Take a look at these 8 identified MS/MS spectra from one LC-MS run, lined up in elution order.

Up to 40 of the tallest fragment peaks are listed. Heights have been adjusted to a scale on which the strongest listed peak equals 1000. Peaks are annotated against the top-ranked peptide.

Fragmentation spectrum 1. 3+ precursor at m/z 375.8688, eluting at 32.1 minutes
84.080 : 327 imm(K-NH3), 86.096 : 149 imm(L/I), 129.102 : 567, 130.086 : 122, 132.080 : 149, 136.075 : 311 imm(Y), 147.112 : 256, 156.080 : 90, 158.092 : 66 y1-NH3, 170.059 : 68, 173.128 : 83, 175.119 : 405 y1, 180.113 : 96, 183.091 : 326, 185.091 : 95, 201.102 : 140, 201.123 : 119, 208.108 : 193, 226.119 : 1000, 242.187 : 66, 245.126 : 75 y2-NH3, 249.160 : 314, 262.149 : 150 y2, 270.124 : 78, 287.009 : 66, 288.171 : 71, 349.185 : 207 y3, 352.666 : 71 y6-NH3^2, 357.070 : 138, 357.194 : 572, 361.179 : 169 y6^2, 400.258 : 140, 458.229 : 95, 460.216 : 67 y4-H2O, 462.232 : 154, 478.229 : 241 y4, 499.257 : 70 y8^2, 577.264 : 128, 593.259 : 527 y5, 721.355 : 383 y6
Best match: KYIKDESSR
Estimated confidence: very high, 99%
Elemental formula: C48H80N14O17 | Precursor error: +1.8 ppm | Residues whose order the peaks leave open: Y2-I3

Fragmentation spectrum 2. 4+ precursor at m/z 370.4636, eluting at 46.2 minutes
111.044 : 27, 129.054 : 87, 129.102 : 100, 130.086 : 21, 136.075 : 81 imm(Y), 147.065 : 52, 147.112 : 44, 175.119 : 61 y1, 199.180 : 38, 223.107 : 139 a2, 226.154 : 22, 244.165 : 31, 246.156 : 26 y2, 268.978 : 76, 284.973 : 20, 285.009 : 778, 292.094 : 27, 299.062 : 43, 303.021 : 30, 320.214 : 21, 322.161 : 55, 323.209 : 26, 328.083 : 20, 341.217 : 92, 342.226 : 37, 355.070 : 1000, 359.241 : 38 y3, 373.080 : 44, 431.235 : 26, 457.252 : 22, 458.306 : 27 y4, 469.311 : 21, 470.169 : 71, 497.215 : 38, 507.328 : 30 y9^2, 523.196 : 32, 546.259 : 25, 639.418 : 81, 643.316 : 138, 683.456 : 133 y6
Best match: SYTNTTKPKVIAR
Estimated confidence: very high, 99%
Elemental formula: C65H111N19O20 | Precursor error: +0.0 ppm | Residues whose order the peaks leave open: S1-N4, T5-K7, P8-K9

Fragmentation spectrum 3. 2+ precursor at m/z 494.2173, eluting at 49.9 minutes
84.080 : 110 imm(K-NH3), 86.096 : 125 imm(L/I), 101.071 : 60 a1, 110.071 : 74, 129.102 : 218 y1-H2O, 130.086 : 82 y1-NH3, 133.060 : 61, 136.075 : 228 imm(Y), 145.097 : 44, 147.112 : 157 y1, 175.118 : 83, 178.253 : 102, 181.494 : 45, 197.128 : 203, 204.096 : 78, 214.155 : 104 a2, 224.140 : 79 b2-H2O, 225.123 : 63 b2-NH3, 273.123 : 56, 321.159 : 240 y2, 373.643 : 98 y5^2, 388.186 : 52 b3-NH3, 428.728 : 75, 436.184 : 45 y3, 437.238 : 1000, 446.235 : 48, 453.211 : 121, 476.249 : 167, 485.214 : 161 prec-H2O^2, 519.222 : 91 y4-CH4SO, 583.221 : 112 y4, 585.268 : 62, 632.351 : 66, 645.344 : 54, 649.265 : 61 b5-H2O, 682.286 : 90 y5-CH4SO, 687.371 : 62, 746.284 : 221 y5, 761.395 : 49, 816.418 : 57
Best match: QLYM[+15.9949]DC[+71.0371]K
Estimated confidence: high, 90%

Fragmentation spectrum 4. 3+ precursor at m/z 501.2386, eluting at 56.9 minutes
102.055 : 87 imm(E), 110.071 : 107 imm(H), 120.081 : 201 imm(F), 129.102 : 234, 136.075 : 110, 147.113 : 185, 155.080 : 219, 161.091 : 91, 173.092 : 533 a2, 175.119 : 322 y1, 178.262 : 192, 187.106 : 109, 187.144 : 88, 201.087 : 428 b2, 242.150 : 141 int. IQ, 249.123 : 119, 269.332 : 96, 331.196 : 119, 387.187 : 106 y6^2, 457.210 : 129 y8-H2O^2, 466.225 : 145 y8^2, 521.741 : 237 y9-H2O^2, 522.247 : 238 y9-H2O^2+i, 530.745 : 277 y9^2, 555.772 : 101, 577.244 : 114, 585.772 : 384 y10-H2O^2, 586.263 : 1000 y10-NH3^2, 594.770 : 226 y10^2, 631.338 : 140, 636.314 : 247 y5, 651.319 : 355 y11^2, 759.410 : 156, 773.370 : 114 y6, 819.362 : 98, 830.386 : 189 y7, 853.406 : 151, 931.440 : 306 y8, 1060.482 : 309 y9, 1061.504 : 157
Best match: AEIQETGHNFAER
Estimated confidence: very high, 99%
Elemental formula: C63H96N20O23 | Precursor error: -1.2 ppm | Residues whose order the peaks leave open: A1-E2, N9-E12

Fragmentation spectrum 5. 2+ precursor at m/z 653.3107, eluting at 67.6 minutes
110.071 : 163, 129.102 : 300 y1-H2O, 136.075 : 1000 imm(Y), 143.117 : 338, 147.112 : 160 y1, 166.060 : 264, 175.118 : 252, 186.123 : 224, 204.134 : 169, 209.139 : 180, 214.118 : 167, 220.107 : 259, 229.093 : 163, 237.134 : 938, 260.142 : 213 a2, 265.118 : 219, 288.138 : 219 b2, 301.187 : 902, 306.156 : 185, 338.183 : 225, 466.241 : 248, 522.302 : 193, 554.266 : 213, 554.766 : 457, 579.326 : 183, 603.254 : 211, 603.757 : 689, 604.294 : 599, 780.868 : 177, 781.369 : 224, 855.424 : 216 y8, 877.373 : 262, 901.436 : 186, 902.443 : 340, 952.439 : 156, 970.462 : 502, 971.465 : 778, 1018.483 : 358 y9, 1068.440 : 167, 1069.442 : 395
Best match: LC[+71.0371]YSAVSNYSK
Estimated confidence: high, 90%

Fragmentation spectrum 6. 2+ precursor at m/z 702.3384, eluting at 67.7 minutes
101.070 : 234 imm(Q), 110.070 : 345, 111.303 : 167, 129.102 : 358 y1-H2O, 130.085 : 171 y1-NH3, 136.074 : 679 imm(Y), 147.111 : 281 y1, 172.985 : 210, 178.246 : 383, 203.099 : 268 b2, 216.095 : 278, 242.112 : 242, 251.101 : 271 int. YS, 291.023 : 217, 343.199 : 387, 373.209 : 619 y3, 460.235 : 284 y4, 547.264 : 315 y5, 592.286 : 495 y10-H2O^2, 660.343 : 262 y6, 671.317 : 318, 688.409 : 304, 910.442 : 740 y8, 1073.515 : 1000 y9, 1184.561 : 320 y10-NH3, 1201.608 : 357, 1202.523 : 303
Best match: TTQYSYLSSPEK
Estimated confidence: very high, 99%
Elemental formula: C62H94N14O23 | Precursor error: +0.4 ppm | Residues whose order the peaks leave open: S5-Y6, P10-E11

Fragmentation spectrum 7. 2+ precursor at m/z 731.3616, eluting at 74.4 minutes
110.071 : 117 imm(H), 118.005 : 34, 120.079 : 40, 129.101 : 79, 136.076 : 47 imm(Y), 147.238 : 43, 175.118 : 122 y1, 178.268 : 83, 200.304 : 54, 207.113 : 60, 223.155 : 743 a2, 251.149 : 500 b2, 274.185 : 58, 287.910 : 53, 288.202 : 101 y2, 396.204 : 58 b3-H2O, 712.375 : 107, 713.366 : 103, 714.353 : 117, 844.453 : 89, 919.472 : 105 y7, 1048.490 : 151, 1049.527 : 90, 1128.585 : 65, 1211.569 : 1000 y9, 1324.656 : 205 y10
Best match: HIYEEIC[+71.0371]SQLR
Estimated confidence: high, 90%

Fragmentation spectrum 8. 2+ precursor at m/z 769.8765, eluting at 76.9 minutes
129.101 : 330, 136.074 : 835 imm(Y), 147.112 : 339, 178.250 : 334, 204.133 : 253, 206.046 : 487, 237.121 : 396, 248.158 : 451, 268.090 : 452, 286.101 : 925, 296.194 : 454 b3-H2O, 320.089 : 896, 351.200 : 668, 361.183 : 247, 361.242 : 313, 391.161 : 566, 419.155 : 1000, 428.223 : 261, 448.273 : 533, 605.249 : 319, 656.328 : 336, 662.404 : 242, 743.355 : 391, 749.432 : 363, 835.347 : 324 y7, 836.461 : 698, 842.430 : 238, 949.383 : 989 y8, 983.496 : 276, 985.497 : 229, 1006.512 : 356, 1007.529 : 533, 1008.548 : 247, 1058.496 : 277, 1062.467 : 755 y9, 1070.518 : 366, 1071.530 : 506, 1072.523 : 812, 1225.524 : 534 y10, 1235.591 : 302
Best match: LSIYLNDENTNSR
Estimated confidence: high, 90%
Elemental formula: C64H103N19O25 | Precursor error: +0.8 ppm | Residues whose order the peaks leave open: L1-I3, D7-R13

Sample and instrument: Recorded for this sample: organism: Saccharomyces cerevisiae. Digest: trypsin. Peptides were fragmented with HCD.